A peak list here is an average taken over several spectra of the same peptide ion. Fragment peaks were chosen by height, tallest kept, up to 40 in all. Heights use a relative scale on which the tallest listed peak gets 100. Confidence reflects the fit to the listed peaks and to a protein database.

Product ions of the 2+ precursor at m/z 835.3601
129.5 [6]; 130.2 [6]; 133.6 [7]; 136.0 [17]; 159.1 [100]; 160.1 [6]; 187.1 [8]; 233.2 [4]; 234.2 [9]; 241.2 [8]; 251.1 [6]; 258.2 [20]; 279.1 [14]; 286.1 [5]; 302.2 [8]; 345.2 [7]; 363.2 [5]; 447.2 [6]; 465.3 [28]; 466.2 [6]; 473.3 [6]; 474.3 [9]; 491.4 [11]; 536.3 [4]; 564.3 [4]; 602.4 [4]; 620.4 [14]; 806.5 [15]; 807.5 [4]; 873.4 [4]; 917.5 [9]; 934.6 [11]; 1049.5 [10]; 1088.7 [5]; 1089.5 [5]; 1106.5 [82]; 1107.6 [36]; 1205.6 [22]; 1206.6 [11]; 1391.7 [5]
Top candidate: YDWVGDQWEQESK
Probability correct: 0.99
Other candidates: none in contention
Molecular formula: C75H100N18O26
Monoisotopic mass: 1668.7056 Da
Intensity explained: 83%
Backbone bonds with an ion: 10 of 12
Order not fixed by the main ion series: Y1-D2, S12-K13
Peak labels:
| m/z | ion |
|---|---|
| 159.1 | Imm-W |
| 1106.5 | y9 |
| 1107.6 | y9 M+1 |
| 465.3 | b3 |
| 1205.6 | y10 |
| 806.5 | y6 |
| 279.1 | b2 |
| 620.4 | y5 |
| 491.4 | y4 |
| 934.6 | y7 |
| 1206.6 | y10 M+1 |
| 1049.5 | y8 |
| 917.5 | y7-NH3 |
| 234.2 | y2 |
| 474.3 | y4-NH3 |
| 345.2 | y3-H2O |
| 447.2 | b3-H2O |
| 251.1 | a2 |
| 466.2 | b3 M+1 |
| 473.3 | y4-H2O |
| 130.2 | y1-NH3 |
| 1089.5 | y9-NH3 |
| 1391.7 | y11 |
| 363.2 | y3 |
| 1088.7 | y9-H2O |
| 602.4 | y5-H2O |
| 807.5 | y6 M+1 |
| 536.3 | a4 |
| 564.3 | b4 |

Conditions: The biological source of the sample is Zea mays. Peptide fragmentation: HCD. Fragment tolerance: 0.5 m/z.